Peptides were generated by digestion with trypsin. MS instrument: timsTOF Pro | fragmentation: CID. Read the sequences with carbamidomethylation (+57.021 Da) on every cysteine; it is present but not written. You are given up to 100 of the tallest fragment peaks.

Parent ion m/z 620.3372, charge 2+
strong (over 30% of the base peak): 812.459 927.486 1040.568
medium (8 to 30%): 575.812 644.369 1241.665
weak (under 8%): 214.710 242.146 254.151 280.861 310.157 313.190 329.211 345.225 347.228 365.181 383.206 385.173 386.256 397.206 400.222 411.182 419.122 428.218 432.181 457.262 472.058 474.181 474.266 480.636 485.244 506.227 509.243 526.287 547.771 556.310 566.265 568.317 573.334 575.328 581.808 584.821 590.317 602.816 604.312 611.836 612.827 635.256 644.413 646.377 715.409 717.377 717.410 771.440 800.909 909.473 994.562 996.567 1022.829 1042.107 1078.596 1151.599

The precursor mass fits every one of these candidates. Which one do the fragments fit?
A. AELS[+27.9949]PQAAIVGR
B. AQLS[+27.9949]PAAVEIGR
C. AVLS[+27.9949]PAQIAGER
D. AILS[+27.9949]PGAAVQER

Answer: B
The b and y ion matches total 2 for A, 11 for B, 1 for C and 1 for D.

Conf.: strong
Fragment annotation: 313.190 b3, 345.225 y3, 397.206 internal LS[+27.9949]PA, 400.222 a4, 411.182 b4-NH3, 428.218 b4, 474.266 y4, 556.310 y5-NH3, 573.334 y5, 575.812 y11-H2O 2+, 584.821 y11 2+, 611.836 precursor-NH3 2+, 644.369 y6, 715.409 y7, 812.459 y8, 909.473 y9-H2O, 927.486 y9, 1040.568 y10, 1151.599 y11-NH3